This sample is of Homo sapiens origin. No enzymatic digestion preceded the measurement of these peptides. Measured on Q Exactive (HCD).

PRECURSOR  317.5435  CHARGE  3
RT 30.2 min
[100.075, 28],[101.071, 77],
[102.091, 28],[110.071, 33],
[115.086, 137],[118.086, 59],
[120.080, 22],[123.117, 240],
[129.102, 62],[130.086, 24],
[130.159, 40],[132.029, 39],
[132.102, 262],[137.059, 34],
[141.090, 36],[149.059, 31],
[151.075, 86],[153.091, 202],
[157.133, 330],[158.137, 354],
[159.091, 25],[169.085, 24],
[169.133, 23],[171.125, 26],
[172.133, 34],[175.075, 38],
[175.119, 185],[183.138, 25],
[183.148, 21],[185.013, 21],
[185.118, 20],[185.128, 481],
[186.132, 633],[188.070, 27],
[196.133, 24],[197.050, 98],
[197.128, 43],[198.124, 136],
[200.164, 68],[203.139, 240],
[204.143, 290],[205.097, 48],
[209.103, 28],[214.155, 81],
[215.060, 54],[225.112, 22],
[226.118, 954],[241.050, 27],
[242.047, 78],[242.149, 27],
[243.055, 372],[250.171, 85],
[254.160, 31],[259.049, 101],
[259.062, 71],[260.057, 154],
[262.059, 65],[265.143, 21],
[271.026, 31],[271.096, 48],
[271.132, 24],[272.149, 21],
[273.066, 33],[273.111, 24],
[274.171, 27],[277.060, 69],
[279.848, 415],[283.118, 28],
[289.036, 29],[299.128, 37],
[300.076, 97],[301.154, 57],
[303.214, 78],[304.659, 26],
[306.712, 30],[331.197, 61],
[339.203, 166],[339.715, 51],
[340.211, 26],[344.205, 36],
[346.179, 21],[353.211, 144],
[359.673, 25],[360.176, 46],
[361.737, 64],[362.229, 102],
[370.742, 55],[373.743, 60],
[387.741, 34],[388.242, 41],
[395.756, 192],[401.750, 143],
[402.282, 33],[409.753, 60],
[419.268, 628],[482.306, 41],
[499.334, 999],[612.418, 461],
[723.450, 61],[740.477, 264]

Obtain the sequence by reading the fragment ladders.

Precursor: m/z 317.5435; charge: 3+; neutral mass: 949.609 Da.

For the y series, read from the C-terminus and start from water plus a proton (19.018):
y1 175.119: +156.101 = R
y2 303.214: +128.095 = K
y3 402.282: +99.068 = V
y4 499.334: +97.052 = P
y5 612.418: +113.084 = L/I
y6 740.477: +128.059 = Q
Going from the last y ion to the whole peptide (MH+): 210.14 = possibly L/I + P

The steps fix {210.14}QLPVKR, where a mass stands for residues that they leave open. Mass does not tell L from I, so L stands for either.

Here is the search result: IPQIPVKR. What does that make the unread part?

210.14: IP, 210.137 by calculation
Calculated mass 949.607 Da; observed 949.609 Da.

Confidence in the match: confident, 99%
Matched peaks: y1 (175.119) | y2 (303.214) | y3 (402.282) | y4 (499.334) | y4²⁺ (250.171) | y5 (612.418) | y5²⁺ (306.712) | y6 (740.477) | y6²⁺ (370.742) | y7²⁺ (419.268) | y7³⁺ (279.848) | b3 (339.203) | y4-NH3 (482.306) | y6-NH3 (723.450) | y6-NH3²⁺ (362.229) | a2 (183.148) | imm Q (101.071)